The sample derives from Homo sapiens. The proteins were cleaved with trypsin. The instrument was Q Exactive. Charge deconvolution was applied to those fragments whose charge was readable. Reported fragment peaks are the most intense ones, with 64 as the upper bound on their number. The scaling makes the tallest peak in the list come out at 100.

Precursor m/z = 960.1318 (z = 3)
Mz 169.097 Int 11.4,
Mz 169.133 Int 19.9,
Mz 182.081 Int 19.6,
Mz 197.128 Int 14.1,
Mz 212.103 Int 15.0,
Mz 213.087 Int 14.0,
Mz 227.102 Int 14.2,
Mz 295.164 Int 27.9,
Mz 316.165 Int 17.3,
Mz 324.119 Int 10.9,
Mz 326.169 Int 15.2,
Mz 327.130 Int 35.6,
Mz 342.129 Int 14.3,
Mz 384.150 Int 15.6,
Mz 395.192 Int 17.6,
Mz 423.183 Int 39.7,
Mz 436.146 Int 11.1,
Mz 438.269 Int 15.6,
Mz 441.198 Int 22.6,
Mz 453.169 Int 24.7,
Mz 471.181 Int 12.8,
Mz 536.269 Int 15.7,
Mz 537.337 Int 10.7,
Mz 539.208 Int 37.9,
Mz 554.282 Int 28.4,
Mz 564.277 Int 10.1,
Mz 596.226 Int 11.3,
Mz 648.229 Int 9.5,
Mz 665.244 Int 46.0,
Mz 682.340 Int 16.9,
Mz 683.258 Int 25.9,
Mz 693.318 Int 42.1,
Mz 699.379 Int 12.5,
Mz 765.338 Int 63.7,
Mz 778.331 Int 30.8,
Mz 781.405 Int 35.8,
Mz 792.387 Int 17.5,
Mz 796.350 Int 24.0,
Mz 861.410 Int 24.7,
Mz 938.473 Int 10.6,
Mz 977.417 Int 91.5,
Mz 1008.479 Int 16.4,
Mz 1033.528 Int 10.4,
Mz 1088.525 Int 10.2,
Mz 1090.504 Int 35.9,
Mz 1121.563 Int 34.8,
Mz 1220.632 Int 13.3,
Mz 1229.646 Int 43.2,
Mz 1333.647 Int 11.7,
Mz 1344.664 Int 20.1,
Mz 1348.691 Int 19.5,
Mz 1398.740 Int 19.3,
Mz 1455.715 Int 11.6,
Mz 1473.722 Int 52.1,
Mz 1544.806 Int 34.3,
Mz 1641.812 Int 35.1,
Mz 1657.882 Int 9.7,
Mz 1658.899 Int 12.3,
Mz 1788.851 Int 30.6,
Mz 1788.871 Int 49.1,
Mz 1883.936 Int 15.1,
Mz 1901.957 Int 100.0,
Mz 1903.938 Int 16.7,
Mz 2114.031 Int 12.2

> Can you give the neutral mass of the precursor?
It is 2877.374 Da, since (m/z − 1.00728) × 3 gives that value.

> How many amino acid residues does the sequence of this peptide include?
The peptide has 26 residues.

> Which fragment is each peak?
b17 1901.957 | y9 977.417 | y7 765.338 | b13 1473.722 | b16 1788.871 | int(PTHVEE) 693.318 | b4-H2O 423.183 | int(PDPND) 539.208 | y10 1090.504 | b7 781.405 | int(DPN) 327.130 | b15 1641.812 | b5 554.282 | y2 295.164 | b4 441.198 | b12 1344.664 | int(PV-CO) 169.133 | y1 182.081 | int(PAF) 316.165 | b6 682.340 | b5-H2O 536.269 | int(PNDG) 384.150 | int(PVLQ) 438.269 | int(LPD) 326.169 | b17-H2O 1883.936 | int(PN) 212.103 | b3 342.129 | int(EP) 227.102 | int(PV) 197.128 | int(DP) 213.087 | int(PNDGS) 471.181 | b19 2114.031 | b13-H2O 1455.715 | int(PA) 169.097 | int(PDPNDG) 596.226 | b3-H2O 324.119 | int(PVLQV) 537.337 | int(PTHVE) 564.277

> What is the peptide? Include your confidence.
  EDPVLQVPTHVEEPAFLPDPNDGSLY (99%)